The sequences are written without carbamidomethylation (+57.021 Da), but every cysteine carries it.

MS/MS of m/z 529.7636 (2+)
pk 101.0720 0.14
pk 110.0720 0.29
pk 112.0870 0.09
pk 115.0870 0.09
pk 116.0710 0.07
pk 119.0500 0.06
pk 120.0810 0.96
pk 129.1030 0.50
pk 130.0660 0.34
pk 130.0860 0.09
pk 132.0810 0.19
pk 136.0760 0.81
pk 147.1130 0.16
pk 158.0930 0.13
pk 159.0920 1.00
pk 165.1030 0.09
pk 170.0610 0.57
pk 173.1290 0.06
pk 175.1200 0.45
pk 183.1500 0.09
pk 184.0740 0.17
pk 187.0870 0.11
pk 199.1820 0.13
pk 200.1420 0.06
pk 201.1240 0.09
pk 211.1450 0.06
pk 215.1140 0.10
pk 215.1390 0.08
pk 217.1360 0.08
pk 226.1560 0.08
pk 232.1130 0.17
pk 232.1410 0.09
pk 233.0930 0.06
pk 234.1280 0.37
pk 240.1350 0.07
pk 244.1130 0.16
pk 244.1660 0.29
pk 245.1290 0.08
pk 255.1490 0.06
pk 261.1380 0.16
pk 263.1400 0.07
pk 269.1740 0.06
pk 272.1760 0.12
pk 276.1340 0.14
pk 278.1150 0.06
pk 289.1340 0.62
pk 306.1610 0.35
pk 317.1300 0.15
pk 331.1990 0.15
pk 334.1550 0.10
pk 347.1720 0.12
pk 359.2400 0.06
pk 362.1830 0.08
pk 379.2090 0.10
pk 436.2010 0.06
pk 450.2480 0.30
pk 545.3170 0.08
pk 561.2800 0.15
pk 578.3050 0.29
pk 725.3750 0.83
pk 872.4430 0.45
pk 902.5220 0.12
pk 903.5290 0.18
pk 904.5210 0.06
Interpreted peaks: Imm-Q (101.0720), Imm-R-NH3 (112.0870), Imm-F (120.0810), y1-NH3 (158.0930), Imm-W (159.0920), y1 (175.1200), y2-NH3 (215.1140), y2 (232.1410), int FQ (276.1340), a2 (306.1610), b2 (334.1550), int FQA (347.1720), y3-NH3 (362.1830), y3 (379.2090), y4 (450.2480), y5-NH3 (561.2800), y5 (578.3050), y6 (725.3750), y7 (872.4430)
ID: WFFQAFGR
Match confidence: firm
Runners-up: none
Theoretical neutral mass: 1057.5134 Da
Taxon: Neurospora crassa
Precursor neutral mass: 1057.513 Da

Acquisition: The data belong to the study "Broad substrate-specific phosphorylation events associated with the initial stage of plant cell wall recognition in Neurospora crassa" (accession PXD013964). Origin (species): Neurospora crassa. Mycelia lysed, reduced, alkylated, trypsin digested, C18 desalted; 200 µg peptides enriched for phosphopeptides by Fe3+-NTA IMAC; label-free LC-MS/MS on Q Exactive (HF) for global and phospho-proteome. Conditions of this sample: strain: FGSC 2489; genotype: wild type; medium: Vogel's salts, pre-grown on 2% sucrose; treatment: cellobiose; dose: 0.5%; time: 2 minute. Peptides were produced with trypsin as the protease.